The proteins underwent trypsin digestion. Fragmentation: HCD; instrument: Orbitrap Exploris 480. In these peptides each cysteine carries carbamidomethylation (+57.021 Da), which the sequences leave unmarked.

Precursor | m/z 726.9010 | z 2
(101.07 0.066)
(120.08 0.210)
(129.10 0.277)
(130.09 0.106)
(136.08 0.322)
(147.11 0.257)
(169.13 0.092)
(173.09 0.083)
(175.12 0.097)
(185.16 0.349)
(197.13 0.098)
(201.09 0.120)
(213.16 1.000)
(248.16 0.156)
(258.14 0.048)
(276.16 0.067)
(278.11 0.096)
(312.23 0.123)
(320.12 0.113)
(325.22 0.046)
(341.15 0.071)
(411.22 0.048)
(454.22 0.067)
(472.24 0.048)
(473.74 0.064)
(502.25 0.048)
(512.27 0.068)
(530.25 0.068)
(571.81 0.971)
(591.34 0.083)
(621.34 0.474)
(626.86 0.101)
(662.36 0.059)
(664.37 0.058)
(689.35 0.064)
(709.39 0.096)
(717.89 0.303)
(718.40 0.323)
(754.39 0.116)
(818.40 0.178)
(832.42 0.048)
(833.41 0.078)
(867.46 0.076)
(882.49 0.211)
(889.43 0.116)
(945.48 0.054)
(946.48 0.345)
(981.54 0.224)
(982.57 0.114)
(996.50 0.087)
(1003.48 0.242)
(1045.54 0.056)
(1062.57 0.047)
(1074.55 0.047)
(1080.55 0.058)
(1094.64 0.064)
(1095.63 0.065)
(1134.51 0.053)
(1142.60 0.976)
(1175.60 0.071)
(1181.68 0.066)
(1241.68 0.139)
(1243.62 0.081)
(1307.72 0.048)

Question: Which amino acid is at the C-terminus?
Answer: Lysine, K.

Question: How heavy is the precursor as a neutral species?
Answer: Take the m/z, subtract 1.00728, multiply what remains by 2, and you get 1451.787 Da.

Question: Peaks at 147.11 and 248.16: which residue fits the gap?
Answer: Spacing 101.05 -> threonine (T), residue mass 101.05.

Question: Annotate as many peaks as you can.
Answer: 147.11 (y1 +K); 248.16 (y2 +T); 411.22 (y3 +Y); 512.27 (y4 +T); 754.39 (y6 +EI); 882.49 (y7 +K); 1094.64 (y9 +LV); 1181.68 (y10 +S); 591.34 (y10²⁺); 626.86 (y11²⁺ +A); 201.09 (b2 +EA); 472.24 (b5 +ASL); 129.10 (y1-H2O); 130.09 (y1-NH3); 341.15 (b4-H2O); 454.22 (b5-H2O); 173.09 (a2); 717.89 (prec-H2O²⁺); 136.08 (Imm-Y); 718.40 (prec-H2O²⁺ 13C)

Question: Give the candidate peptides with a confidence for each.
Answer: EAASLVKEITYTK
Probability correct: 0.99
Likely co-fragmented peptide: IVVPVKEGENIEK [z=2] - 213.16 (b2); 276.16 (y2); 312.23 (b3); 689.35 (y6); 946.48 (y8); 1045.54 (y9); 1142.60 (y10); 1241.68 (y11); 1307.72 (b12)